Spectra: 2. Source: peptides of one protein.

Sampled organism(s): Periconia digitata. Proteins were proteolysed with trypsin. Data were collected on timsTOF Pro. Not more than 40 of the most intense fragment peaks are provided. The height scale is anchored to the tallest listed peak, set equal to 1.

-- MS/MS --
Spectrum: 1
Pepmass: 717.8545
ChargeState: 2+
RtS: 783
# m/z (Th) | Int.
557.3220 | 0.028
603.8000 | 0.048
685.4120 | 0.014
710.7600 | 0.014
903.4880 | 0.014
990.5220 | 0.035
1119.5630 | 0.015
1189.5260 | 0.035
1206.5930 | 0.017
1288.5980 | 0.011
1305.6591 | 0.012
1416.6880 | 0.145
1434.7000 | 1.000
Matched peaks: 1434.7000 [precursor] | 603.8000 [y11^2+] | 990.5220 [y9] | 1189.5260 [b11] | 557.3220 [y5] | 1206.5930 [y11] | 1119.5630 [y10] | 685.4120 [y6] | 903.4880 [y8] | 1305.6591 [y12] | 1288.5980 [b12]
Candidate peptides:
1. EVSESSMKPVDVK [0.99]

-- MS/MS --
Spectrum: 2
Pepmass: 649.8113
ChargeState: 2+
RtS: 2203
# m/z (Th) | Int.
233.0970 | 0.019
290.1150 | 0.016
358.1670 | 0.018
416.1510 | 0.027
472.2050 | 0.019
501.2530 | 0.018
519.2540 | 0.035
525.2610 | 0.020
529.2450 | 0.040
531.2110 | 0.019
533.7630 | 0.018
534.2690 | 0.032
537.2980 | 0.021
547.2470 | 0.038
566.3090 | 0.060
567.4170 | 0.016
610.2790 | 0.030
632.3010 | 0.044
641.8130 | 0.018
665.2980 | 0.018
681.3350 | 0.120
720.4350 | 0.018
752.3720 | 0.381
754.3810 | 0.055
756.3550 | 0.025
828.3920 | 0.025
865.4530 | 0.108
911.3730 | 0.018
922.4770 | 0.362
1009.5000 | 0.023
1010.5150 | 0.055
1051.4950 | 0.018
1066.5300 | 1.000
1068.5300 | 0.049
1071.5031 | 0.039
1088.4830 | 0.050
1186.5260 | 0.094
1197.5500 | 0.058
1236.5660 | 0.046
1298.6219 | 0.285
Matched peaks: 1066.5300 [y10] | 752.3720 [y6] | 922.4770 [y8] | 1298.6219 [precursor] | 681.3350 [y5] | 865.4530 [y7] | 566.3090 [y4] | 529.2450 [b6-18] | 547.2470 [b6] | 519.2540 [a6] | 828.3920 [b9-18] | 1009.5000 [y9] | 233.0970 [b2] | 533.7630 [y10^2+] | 290.1150 [b3]
Candidate peptides:
1. TMGSGIADLFMR [0.99]

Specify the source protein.
UDP-galactopyranose mutase (PDIGIT_LOCUS7641, A0A9W4XN45).

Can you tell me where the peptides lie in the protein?
TMGSGIADLFMR (173-184), EVSESSMKPVDVK (397-409).

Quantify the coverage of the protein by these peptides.
5% of the sequence (25 out of 535 residues).